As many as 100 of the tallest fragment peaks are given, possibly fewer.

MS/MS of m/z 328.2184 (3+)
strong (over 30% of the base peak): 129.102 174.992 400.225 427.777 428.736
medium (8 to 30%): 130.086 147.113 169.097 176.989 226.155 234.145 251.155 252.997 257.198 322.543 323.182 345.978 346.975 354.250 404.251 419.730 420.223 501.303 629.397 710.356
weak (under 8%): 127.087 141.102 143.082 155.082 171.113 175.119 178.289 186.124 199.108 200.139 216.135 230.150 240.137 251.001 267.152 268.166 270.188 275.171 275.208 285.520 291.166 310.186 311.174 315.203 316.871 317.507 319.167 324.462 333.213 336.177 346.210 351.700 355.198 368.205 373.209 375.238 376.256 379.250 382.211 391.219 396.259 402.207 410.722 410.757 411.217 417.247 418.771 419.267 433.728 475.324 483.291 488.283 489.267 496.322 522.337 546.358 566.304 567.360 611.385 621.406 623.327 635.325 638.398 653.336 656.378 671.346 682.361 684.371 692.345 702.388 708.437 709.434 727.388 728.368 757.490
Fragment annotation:
129.102  y1-H2O
130.086  y1-NH3
147.113  y1
216.135  y2-H2O
226.155  b2
234.145  y2
251.155  y5++
268.166  internal-PAV
285.520  y8+++
315.203  y6++
322.543  precursor-NH3+++
333.213  y3
354.250  b3
355.198  internal-PAVS
379.250  y7++
396.259  internal-KPAV
404.251  y4
418.771  b8++
419.267  y8-NH3++
427.777  y8++
483.291  y5-H2O
501.303  y5
522.337  internal-PKKPA
611.385  y6-H2O
621.406  internal-PKKPAV
629.397  y6
757.490  y7
Possible identities: {"KPKKPAVSK": "99%"}
Precursor neutral mass: 981.633 Da

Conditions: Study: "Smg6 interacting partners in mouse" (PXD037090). Origin (species): Mus musculus. Sample conditions: material: chromatoid body from testis; genotype: Smg6 germ-cell conditional knockout (Ngn3-Cre); extract: DDX4 immunoprecipitation (chromatoid body isolation). Digest: trypsin. The instrument was LTQ Orbitrap Elite, and the fragmentation method was HCD.